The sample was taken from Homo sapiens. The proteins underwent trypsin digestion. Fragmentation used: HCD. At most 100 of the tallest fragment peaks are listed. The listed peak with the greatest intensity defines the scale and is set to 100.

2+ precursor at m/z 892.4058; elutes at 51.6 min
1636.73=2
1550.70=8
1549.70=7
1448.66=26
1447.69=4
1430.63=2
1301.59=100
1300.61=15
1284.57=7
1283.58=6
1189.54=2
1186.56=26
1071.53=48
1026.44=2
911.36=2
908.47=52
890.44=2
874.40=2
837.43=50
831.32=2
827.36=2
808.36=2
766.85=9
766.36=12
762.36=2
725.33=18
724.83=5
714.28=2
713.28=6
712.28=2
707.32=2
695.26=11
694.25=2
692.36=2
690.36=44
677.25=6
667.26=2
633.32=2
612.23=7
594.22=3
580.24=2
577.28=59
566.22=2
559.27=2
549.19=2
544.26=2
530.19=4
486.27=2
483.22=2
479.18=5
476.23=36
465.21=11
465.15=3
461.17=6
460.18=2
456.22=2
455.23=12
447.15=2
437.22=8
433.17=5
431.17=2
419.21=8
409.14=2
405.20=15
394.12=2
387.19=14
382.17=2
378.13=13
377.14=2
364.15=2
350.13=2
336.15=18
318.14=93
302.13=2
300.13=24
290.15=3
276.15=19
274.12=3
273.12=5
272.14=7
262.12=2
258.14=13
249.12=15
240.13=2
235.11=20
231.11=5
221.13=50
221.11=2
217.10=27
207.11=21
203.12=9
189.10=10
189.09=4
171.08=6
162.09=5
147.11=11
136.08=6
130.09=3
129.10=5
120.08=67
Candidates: {"FSTFN[Deamidated]DYAFLTAEEK": "99%"}
Backbone bonds with an ion: 14 of 14; Protein match: RING finger and SPRY domain-containing protein 1 (RSPRY1, Q96DX4); Location: 491-505; Protein's organism: Homo sapiens
Explained peaks: 120.08 is imm(F), 129.10 is y1-H2O, 130.09 is y1-NH3, 136.08 is imm(Y), 147.11 is y1, 171.08 is int(ST-H2O), 189.09 is int(ST), 207.11 is a2, 217.10 is b2-H2O, 221.13 is int(TF-CO), 231.11 is int(TF-H2O), 235.11 is b2, 249.12 is int(TF), 258.14 is y2-H2O, 276.15 is y2, 302.13 is int(TAE), 318.14 is b3-H2O, 336.15 is b3, 350.13 is int(DYA), 364.15 is int(TFN[Deamidated]), 378.13 is int(FN[Deamidated]D), 382.17 is int(YAF), 387.19 is y3-H2O, 394.12 is int(N[Deamidated]DY), 405.20 is y3, 455.23 is a4, 465.21 is b4-H2O, 476.23 is y4, 479.18 is int(TFN[Deamidated]D), 483.22 is b4, 559.27 is y5-H2O, 577.28 is y5, 580.24 is b5-H2O, 690.36 is y6, 695.26 is b6-H2O, 724.83 is y12(2+), 837.43 is y7, 908.47 is y8, 1071.53 is y9, 1186.56 is y10, 1283.58 is y11-H2O, 1284.57 is y11-NH3, 1301.59 is y11, 1448.66 is y12, 1549.70 is y13, 1550.70 is y13 M+1, 1636.73 is y14